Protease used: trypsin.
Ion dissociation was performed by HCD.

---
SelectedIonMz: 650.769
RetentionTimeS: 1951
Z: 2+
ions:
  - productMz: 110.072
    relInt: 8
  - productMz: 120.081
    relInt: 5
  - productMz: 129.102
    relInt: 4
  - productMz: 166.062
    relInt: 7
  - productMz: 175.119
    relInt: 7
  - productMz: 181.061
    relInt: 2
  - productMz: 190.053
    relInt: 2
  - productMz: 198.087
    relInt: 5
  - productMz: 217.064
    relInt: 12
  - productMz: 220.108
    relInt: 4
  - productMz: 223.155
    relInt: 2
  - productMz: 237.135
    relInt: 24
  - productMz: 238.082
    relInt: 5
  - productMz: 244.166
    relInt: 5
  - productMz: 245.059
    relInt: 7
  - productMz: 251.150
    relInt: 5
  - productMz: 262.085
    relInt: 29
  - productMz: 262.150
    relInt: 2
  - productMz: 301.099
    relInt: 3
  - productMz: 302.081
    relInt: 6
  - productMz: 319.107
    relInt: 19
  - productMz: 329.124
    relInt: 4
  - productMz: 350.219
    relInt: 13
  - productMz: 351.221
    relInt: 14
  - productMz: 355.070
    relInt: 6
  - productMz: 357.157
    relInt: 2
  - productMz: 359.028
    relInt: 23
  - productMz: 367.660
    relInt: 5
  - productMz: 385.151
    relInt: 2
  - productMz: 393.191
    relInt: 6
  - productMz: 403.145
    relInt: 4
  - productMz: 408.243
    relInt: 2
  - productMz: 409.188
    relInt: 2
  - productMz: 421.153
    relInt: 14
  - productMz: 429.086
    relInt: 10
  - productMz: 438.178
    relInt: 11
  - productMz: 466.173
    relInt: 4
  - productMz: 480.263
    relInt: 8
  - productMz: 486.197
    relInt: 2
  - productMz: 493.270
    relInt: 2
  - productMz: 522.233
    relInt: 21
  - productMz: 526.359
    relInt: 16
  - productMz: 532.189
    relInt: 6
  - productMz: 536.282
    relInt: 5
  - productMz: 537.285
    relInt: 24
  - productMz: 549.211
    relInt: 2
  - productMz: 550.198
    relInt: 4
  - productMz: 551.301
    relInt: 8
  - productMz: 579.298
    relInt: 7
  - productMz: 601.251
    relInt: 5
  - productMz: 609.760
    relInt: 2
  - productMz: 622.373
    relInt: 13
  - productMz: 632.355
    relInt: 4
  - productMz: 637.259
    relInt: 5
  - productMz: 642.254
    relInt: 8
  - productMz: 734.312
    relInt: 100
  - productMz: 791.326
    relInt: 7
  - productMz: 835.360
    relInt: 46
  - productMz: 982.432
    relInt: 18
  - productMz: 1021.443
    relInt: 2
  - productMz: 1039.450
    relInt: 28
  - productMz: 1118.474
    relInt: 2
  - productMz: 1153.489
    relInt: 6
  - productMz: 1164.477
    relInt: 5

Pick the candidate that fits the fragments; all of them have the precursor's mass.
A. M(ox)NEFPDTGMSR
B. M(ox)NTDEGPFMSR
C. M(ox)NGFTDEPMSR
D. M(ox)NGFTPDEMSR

Selected: D, M(ox)NGFTPDEMSR.

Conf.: 0.99
Ions assigned:
F immonium	120.081
y1	175.119
b2-CH4SO	198.087
b2-NH3	245.059
b2	262.085
y2	262.150
b3-H2O	301.099
b3-NH3	302.081
b3	319.107
y6++	367.660
y3	393.191
a4	438.178
b4	466.173
y4	522.233
b5-H2O	549.211
b5-NH3	550.198
y5	637.259
precursor-NH3++	642.254
y6	734.312
y7	835.360
y8	982.432
y9-H2O	1021.443
y9	1039.450
y10	1153.489